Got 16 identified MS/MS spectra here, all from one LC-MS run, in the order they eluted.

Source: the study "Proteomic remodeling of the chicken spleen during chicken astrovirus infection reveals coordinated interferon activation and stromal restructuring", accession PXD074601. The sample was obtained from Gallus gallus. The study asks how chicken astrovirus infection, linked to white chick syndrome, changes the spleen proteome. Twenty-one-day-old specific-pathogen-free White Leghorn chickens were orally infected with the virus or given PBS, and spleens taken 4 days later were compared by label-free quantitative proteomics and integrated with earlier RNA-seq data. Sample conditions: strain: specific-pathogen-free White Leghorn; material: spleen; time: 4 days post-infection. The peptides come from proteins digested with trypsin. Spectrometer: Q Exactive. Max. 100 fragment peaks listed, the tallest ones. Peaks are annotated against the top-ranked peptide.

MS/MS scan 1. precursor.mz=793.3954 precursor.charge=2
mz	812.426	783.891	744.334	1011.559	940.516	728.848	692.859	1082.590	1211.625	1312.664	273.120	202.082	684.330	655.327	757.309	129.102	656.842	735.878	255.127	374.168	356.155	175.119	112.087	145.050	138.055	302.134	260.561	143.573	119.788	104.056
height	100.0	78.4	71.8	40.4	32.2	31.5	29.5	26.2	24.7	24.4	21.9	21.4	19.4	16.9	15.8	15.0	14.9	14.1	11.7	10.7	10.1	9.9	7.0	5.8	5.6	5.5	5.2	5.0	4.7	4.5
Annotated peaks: y7 812.426, y8 940.516, y9 1011.559, y10 1082.590, y11 1211.625, y12 1312.664, y12++ 656.842, y14++ 735.878, b2 202.082, b3 273.120, b4 374.168, b13++ 655.327, y1-H2O 129.102, b4-H2O 356.155, parent-H2O++ 783.891, internal ATE 302.134, immonium R-NH3 112.087
Top candidate: NSATEAAKPARPDEK picked at isotope +1
P(correct): 0.90
Molecular formula: C65H109N21O25

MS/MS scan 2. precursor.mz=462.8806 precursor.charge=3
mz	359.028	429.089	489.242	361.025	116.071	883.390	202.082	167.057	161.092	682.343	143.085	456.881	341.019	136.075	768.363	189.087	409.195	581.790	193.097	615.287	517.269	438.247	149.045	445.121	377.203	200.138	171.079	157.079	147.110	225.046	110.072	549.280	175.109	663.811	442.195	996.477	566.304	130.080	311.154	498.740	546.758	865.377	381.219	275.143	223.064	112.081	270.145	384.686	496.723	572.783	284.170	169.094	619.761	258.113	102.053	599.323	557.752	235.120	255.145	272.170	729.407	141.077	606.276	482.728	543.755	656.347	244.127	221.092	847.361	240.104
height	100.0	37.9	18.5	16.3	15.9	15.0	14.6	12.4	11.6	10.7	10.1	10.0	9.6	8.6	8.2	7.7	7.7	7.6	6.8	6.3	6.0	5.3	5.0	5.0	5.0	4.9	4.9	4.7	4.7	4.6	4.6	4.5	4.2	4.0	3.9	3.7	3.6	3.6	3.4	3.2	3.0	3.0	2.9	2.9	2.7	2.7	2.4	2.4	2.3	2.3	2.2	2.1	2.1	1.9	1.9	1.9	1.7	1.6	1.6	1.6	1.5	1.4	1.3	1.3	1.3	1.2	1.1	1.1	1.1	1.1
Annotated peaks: y1 147.110, y2 284.170, y3 381.219, y4 438.247, y5 566.304, y7 768.363, y7++ 384.686, y8 883.390, y8++ 442.195, y9 996.477, y9++ 498.740, b2 189.087, y5-NH3 549.280, y5-NH3++ 275.143, y8-H2O 865.377, y10-H2O++ 546.758, b2-H2O 171.079, b3-H2O 258.113, a2 161.092, immonium H 110.072
Top candidate: STSNIDSDQGPHK picked at isotope +1
P(correct): 0.98
Molecular formula: C55H88N18O24

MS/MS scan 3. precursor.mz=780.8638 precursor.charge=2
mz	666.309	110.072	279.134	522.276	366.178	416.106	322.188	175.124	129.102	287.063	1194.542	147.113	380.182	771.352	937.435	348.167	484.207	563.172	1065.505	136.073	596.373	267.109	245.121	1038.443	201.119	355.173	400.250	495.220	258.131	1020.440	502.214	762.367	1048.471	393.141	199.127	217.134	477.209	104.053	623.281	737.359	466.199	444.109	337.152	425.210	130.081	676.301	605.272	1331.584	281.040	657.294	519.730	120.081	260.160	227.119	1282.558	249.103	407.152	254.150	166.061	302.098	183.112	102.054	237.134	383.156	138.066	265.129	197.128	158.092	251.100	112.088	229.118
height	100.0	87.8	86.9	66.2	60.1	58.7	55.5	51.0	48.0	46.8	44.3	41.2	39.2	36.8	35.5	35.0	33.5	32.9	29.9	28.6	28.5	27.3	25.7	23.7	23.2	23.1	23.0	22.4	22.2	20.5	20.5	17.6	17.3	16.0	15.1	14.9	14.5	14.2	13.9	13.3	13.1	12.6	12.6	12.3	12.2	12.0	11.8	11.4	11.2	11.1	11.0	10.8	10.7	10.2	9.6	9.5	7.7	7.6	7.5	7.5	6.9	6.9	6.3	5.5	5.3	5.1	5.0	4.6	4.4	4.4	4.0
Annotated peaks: y1 147.113, y4 522.276, y6 737.359, y8 937.435, y9 1065.505, y10 1194.542, y11 1331.584, y11++ 666.309, b2 229.118, b3 366.178, b4 495.220, b5 623.281, b9 1038.443, b9++ 519.730, b11 1282.558, y1-H2O 129.102, y9-NH3 1048.471, y11-H2O++ 657.294, b3-H2O 348.167, b4-H2O 477.209, b5-H2O 605.272, b6-H2O 676.301, b9-H2O 1020.440, a1 102.054, parent-H2O++ 771.352, internal VH 237.134, internal HE 267.109, immonium M 104.053, immonium H 110.072, immonium F 120.081
Top candidate: EVHEQAENTPFMK picked at isotope +1
P(correct): 0.99
Molecular formula: C67H102N18O23S

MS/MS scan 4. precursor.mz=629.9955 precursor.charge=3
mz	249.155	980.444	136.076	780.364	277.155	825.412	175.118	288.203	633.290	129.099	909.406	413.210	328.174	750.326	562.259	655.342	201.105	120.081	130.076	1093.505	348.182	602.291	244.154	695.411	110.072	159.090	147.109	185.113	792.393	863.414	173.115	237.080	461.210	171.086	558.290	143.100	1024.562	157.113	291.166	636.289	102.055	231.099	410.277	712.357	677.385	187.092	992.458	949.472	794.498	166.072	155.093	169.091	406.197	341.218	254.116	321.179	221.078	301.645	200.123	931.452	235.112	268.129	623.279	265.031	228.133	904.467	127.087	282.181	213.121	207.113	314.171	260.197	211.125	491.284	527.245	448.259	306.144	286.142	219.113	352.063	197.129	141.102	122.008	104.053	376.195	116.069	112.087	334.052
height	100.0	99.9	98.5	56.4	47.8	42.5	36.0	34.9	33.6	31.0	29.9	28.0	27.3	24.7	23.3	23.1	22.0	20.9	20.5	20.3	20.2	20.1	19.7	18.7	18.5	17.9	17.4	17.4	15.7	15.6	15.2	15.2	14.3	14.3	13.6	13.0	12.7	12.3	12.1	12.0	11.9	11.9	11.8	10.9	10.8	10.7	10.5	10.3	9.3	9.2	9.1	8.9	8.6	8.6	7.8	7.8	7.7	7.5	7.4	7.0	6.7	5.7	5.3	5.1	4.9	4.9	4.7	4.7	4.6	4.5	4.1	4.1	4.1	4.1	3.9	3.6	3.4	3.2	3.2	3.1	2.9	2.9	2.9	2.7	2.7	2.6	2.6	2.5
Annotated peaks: y3 291.166, y4 406.197, y6 636.289, y7 750.326, y8 863.414, y9 992.458, y10 1093.505, b4 410.277, b7 695.411, b9++ 448.259, b10 1024.562, b4-NH3++ 197.129, b7-H2O 677.385, immonium E 102.055
Top candidate: KPALPSTVTELNTEDGSK picked at isotope +1
P(correct): 0.90
Molecular formula: C80H135N21O31

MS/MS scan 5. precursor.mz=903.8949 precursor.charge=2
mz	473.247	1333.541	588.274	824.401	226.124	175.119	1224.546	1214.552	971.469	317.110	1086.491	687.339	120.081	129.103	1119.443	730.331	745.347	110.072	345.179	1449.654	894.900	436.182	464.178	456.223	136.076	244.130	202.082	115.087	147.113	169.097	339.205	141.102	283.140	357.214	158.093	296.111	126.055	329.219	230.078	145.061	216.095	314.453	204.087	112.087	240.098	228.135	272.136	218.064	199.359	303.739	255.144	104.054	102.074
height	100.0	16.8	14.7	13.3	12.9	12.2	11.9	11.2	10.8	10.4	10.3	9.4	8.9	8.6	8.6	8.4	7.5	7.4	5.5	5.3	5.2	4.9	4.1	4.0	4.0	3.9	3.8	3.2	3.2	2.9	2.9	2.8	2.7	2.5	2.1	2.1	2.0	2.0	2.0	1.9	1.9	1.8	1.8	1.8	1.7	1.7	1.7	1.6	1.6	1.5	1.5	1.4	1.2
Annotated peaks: y1 175.119, y4 473.247, y5 588.274, y6 687.339, y7 824.401, y8 971.469, y9 1086.491, y10 1214.552, y12++ 745.347, b2 145.061, b3 202.082, b4 317.110, b5 464.178, b10 1119.443, b12 1333.541, y1-NH3 158.093, y2-NH3 272.136, y4-NH3 456.223, a5 436.182, internal GGD 230.078, immonium H 110.072, immonium R-NH3 112.087, immonium F 120.081
Top candidate: SGGDFQQDFHVDPSNR picked at isotope +1
P(correct): 0.99
Molecular formula: C76H108N24O28

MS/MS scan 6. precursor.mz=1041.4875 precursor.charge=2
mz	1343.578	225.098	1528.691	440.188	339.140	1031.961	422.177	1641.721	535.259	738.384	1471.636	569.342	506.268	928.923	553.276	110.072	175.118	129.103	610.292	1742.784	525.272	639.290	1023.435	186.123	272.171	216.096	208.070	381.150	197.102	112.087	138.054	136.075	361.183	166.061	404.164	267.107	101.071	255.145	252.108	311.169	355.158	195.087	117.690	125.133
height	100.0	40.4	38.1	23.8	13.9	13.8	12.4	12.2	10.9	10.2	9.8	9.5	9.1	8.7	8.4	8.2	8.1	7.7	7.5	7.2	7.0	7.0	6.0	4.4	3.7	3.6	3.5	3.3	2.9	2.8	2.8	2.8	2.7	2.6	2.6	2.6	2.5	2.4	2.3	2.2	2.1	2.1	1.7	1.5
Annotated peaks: y1 175.118, y2 272.171, y4 506.268, y11 1343.578, y13 1528.691, y16++ 928.923, b2 225.098, b3 339.140, b4 440.188, b5 553.276, b6 610.292, b7 738.384, y2-NH3 255.145, b4-H2O 422.177, b5-H2O 535.259, a2 197.102, parent-H2O++ 1031.961, internal GK 186.123, internal NT 216.096, internal HN 252.108, immonium H 110.072, immonium R-NH3 112.087, immonium Y 136.075
Top candidate: SHNTLGKPEC[+45.9877]GIYEYAPR picked at isotope +1
P(correct): 0.99
Molecular formula: C90H137N25O28S2

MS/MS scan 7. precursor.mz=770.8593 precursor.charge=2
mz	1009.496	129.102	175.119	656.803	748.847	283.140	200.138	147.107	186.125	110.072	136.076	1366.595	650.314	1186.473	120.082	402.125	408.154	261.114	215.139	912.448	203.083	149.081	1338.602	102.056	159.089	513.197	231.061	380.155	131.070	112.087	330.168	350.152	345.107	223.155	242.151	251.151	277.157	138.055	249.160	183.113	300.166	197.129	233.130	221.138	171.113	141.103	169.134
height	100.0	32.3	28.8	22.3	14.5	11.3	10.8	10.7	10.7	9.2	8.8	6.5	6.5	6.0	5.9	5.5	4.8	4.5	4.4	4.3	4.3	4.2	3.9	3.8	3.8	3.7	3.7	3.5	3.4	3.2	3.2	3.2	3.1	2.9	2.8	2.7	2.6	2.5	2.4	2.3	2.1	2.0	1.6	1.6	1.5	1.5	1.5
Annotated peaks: y1 175.119, y5 650.314, y7 912.448, y8 1009.496, b2 231.061, b3 345.107, b4 402.125, b5-NH3 513.197, internal GK 186.125, internal NGK 300.166, immonium R-NH3 112.087, immonium Y 136.076
Top candidate: DDNGKPYVLNC[+45.9877]VR picked at isotope +2
P(correct): 0.99
Molecular formula: C64H103N19O21S2

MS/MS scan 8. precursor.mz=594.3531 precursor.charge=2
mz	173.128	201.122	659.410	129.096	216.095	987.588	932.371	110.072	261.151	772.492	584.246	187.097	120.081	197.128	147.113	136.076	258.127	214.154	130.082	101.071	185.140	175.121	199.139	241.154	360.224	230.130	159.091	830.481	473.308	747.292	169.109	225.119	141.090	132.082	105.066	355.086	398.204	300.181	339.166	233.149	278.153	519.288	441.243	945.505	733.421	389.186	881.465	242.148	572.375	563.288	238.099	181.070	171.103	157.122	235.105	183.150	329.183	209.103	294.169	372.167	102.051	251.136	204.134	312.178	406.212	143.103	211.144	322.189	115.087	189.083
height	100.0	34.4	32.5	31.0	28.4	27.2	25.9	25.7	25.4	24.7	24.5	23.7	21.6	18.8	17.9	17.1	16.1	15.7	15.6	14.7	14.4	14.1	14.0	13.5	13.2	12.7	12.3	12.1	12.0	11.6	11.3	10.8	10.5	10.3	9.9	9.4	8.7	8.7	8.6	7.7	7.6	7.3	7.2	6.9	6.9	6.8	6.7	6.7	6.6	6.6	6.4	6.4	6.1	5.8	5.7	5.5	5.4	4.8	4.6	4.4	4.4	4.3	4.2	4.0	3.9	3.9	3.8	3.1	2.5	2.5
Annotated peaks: y1 147.113, y2 204.134, y4 360.224, y5 473.308, y6 572.375, y7 659.410, y8 772.492, y10 987.588, b2 201.122, b4-H2O 398.204, a2 173.128, internal ISQ 329.183, immonium Q 101.071
Top candidate: SISQISVLVGGK
P(correct): 0.99
Molecular formula: C52H94N14O17

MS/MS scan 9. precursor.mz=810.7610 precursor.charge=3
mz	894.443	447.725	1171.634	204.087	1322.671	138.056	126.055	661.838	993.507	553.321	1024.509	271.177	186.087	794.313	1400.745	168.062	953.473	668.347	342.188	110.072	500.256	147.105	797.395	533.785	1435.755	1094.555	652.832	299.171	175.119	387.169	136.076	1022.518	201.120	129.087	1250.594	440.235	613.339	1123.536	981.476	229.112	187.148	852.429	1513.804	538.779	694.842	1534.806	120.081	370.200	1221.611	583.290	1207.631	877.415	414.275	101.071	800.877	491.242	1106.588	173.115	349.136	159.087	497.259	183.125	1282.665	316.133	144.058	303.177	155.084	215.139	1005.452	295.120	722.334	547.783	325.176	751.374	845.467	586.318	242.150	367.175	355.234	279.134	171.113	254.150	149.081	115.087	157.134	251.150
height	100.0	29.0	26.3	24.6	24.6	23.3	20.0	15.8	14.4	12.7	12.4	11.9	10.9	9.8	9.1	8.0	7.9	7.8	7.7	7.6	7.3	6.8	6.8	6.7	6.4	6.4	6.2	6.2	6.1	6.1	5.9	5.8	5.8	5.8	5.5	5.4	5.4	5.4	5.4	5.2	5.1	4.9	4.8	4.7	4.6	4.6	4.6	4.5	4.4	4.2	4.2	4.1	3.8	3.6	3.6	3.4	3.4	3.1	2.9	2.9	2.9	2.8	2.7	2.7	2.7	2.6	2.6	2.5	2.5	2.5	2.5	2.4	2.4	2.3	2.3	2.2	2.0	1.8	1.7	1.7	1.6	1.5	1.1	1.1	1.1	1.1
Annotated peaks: y1 175.119, y2 303.177, y3 440.235, y4 553.321, y5 668.347, y6 797.395, y8 993.507, y8++ 497.259, y9 1106.588, y10 1221.611, b3 186.087, b4 299.171, b10 894.443, b10++ 447.725, b11 981.476, b11++ 491.242, b12 1094.555, b12++ 547.783, b13 1207.631, b14 1322.671, b14++ 661.838, b15 1435.755, b10-NH3 877.415, b12-H2O++ 538.779, b14-H2O++ 652.832, a2 101.071, a4 271.177, internal GI 171.113, internal GIA 242.150, internal IH 251.150, immonium H 110.072
Top candidate: AGGIATTGHQSILDIVPEDIHQR picked at isotope +2
P(correct): 0.99
Molecular formula: C104H170N32O35

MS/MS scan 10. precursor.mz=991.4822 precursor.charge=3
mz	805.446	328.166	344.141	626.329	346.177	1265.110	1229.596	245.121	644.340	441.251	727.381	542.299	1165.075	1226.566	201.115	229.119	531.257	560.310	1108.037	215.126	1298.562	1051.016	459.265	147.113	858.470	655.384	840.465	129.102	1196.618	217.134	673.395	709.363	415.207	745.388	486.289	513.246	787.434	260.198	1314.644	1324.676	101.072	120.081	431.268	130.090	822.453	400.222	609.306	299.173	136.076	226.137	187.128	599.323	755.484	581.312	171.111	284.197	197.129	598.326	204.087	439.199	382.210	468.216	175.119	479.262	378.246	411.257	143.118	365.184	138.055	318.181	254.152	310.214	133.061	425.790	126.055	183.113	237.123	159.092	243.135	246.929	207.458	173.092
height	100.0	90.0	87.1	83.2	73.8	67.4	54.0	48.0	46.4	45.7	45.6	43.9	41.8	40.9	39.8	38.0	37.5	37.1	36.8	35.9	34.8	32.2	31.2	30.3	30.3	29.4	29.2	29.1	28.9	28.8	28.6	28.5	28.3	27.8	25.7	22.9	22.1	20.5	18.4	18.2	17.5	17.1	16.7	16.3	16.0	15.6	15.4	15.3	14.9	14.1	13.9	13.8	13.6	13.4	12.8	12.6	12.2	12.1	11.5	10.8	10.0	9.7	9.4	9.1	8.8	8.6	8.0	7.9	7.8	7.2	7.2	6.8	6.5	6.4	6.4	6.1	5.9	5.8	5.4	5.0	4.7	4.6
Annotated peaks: y1 147.113, y2 260.198, y4 486.289, y6 755.484, y6++ 378.246, y9 1196.618, y10 1324.676, y17++ 1051.016, y19++ 1165.075, y20++ 1229.596, y21++ 1265.110, y22++ 1314.644, b2 229.119, b3 344.141, y1-H2O 129.102, immonium Q 101.072, immonium Y 136.076
Top candidate: VEDVAELDKDGYNAQQYYDRLPELK picked at isotope +1
P(correct): 0.99
Molecular formula: C131H199N33O46

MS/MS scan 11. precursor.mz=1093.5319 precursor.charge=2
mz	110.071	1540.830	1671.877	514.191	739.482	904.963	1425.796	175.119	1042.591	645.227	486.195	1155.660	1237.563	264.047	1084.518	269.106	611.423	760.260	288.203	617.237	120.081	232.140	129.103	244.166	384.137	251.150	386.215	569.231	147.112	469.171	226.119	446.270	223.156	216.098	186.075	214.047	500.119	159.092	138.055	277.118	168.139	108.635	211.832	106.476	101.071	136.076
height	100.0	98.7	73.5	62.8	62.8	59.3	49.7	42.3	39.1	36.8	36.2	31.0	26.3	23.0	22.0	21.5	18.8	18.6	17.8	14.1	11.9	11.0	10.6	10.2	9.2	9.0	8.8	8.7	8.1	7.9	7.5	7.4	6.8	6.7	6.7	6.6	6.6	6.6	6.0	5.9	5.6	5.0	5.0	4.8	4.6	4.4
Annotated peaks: y1 175.119, y2 288.203, y5 611.423, y6 739.482, y9 1042.591, y10 1155.660, y13 1425.796, y14 1540.830, y15 1671.877, y16++ 904.963, b2 264.047, b4 514.191, b5 645.227, b6 760.260, a4 486.195, a5 617.237, parent-NH3++ 1084.518, internal LH-CO 223.156, internal QP 226.119, internal LH 251.150, internal HM 269.106, immonium Q 101.071, immonium H 110.071
Top candidate: C[+45.9877]NLHMN[+0.9840]GNVITSDQPILLR picked at isotope +1
P(correct): 0.90
Molecular formula: C91H153N27O29S3

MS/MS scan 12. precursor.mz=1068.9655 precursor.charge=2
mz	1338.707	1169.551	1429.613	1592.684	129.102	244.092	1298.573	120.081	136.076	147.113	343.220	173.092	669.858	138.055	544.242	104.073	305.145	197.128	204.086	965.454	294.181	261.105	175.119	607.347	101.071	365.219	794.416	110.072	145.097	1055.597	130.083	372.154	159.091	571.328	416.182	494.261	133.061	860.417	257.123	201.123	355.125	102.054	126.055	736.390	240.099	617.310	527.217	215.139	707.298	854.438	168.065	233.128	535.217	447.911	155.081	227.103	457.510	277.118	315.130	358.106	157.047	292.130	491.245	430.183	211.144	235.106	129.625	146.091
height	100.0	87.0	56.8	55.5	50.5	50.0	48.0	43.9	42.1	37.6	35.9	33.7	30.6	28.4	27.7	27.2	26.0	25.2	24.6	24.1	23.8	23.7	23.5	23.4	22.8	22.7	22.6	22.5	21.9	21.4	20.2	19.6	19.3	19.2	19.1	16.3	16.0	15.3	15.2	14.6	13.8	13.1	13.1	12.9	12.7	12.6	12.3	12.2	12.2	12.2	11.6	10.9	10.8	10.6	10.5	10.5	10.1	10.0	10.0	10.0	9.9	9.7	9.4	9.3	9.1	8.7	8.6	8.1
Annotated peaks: y1 147.113, y2 294.181, y3 365.219, y4 494.261, y5 607.347, y6 736.390, y8 965.454, y10 1169.551, y11 1298.573, y12 1429.613, y13 1592.684, b2 173.092, b4 416.182, b5 544.242, b6 707.298, y1-H2O 129.102, b2-H2O 155.081, b5-NH3 527.217, a2 145.097, internal DQ 244.092, internal QQ 257.123, internal QY 292.130, internal ADQ 315.130, internal DQQ 372.154, internal DQQY 535.217, immonium Q 101.071, immonium E 102.054, immonium F 120.081, immonium Y 136.076
Top candidate: TADQQYMEGFNDELEAFK picked at isotope +1
P(correct): 0.99
Molecular formula: C93H134N22O34S

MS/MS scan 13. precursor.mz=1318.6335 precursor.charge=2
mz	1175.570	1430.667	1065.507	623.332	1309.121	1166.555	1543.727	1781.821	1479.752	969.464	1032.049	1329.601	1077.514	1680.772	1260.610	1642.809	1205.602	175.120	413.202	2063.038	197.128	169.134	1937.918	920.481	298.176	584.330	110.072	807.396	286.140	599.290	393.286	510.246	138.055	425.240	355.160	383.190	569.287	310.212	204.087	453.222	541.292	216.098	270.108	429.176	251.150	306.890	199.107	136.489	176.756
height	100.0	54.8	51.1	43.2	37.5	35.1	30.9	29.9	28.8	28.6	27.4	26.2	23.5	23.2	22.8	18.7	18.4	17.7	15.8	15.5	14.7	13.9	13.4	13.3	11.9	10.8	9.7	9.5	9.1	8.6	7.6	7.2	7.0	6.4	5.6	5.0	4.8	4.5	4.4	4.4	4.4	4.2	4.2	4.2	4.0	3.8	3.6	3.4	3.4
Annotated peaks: y1 175.120, y3 453.222, y4 510.246, y5 623.332, y9 1065.507, y10 1166.555, y11 1329.601, y12 1430.667, y13 1543.727, y14 1680.772, y15 1781.821, y17 1937.918, y17++ 969.464, y19++ 1077.514, y21++ 1175.570, y23++ 1260.610, b3 286.140, b4 383.190, b12 1205.602, parent-H2O++ 1309.121, internal PV-CO 169.134, internal PV 197.128, internal TP 199.107, internal HL 251.150, internal PVT 298.176, internal IPV 310.212, internal PVTD 413.202, internal PVTDGV 569.287, immonium H 110.072
Top candidate: DGIPVTDGVTHLTYTPTEDLGFMR picked at isotope +1
P(correct): 0.99
Molecular formula: C116H179N29O39S

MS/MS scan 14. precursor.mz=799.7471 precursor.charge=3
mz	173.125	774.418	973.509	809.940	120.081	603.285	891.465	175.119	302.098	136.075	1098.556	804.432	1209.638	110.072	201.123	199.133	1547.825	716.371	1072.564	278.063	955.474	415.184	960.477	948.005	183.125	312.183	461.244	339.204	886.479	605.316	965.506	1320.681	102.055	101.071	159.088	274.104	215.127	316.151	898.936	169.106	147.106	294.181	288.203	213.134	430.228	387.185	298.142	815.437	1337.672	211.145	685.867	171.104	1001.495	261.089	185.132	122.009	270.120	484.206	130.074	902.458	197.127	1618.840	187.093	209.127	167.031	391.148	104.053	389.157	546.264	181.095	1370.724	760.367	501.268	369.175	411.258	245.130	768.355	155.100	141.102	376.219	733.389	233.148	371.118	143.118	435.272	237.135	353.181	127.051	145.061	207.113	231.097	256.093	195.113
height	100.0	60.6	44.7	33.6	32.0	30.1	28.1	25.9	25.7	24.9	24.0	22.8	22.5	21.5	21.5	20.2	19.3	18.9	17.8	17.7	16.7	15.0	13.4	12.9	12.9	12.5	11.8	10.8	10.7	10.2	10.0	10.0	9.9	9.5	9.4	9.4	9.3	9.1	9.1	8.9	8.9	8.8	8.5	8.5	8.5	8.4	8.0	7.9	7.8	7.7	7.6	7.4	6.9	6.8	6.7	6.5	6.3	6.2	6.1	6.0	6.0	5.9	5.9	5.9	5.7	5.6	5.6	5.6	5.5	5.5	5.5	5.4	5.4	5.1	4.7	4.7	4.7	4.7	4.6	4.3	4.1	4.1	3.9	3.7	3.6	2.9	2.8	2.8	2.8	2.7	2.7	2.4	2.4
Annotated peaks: y1 175.119, y3++ 181.095, y6 546.264, y7 603.285, y8 716.371, y9 815.437, y10 886.479, y11 973.509, y12 1072.564, y13 1209.638, y13++ 605.316, y14 1337.672, y16 1547.825, y16++ 774.418, y17 1618.840, y17++ 809.940, y18++ 891.465, y19++ 948.005, y22++ 1098.556, b2 201.123, b3 316.151, y14-NH3 1320.681, b3-H2O 298.142, b5-H2O 484.206, a2 173.125, internal PL 211.145, internal HV 237.135, internal N[+0.9840]GE 302.098, internal PLQ 339.204, internal IN[+0.9840]GE 415.184, immonium Q 101.071, immonium E 102.055, immonium H 110.072, immonium Y 136.075
Top candidate: SIN[+0.9840]GELYAPLQHVSAVLGGGAADR picked at isotope +1
P(correct): 0.90
Molecular formula: C104H166N30O35

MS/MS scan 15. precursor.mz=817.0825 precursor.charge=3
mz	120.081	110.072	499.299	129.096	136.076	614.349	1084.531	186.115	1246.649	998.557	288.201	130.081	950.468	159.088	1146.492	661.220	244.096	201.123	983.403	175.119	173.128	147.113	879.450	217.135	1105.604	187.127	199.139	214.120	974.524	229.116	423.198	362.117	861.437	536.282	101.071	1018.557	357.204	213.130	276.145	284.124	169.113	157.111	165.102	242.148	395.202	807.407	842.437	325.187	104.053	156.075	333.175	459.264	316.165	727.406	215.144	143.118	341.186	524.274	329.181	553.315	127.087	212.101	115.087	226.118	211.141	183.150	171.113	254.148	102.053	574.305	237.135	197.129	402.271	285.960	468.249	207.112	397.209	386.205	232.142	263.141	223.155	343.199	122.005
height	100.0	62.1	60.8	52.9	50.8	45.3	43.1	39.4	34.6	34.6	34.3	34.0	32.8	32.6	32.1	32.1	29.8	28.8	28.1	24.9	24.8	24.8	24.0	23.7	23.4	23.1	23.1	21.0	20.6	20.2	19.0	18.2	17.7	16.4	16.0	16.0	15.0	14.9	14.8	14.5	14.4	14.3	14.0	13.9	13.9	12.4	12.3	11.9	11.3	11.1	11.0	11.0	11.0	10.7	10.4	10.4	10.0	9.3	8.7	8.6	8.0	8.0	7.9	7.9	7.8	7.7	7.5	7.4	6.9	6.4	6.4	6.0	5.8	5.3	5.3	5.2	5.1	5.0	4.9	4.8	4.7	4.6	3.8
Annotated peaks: y1 175.119, y2 232.142, y5 499.299, y7 727.406, y8 842.437, y11 1084.531, b9 950.468, immonium Q 101.071, immonium F 120.081
Top candidate: APSWPSPLNPFAVGGQDLDPLGGR picked at isotope +1
P(correct): 0.90
Molecular formula: C111H166N30O33

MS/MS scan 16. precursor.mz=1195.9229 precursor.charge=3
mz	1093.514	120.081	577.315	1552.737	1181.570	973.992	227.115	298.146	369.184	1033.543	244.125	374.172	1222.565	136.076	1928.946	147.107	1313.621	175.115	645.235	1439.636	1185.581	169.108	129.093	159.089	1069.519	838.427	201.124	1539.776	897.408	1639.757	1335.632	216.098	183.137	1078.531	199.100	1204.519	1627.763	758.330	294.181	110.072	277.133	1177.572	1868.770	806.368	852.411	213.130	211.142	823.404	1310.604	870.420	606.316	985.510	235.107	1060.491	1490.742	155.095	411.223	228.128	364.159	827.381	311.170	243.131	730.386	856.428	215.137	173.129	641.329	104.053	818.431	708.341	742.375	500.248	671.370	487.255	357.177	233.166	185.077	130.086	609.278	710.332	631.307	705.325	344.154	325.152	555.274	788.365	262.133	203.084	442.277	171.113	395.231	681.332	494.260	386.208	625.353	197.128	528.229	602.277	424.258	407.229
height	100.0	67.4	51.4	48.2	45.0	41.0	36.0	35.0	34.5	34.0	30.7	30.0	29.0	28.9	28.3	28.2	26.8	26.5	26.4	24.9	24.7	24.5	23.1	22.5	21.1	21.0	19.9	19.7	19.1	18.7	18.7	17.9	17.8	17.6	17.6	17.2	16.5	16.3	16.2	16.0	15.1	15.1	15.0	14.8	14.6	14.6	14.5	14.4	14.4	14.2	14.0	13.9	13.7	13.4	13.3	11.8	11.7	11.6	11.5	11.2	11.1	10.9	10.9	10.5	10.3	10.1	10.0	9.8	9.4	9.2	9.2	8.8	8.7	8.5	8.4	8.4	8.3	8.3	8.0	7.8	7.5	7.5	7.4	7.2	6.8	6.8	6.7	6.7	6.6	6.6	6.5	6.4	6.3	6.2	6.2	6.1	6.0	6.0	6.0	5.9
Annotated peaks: y5 645.235, y6 758.330, y10 1181.570, y11 1310.604, y12 1439.636, y13 1552.737, y14 1639.757, b2 216.098, b3 344.154, b6 705.325, b7 806.368, y1-NH3 130.086, y2-H2O 244.125, b7-H2O 788.365, internal PNV 311.170, internal PELA 411.223, internal PAEAVS 555.274, immonium F 120.081, immonium Y 136.076
Top candidate: SQQDFVTPELALFPAEAVSLEEPNVLIC[+45.9877]YADK picked at isotope +3
P(correct): 0.90
Molecular formula: C161H248N36O52S2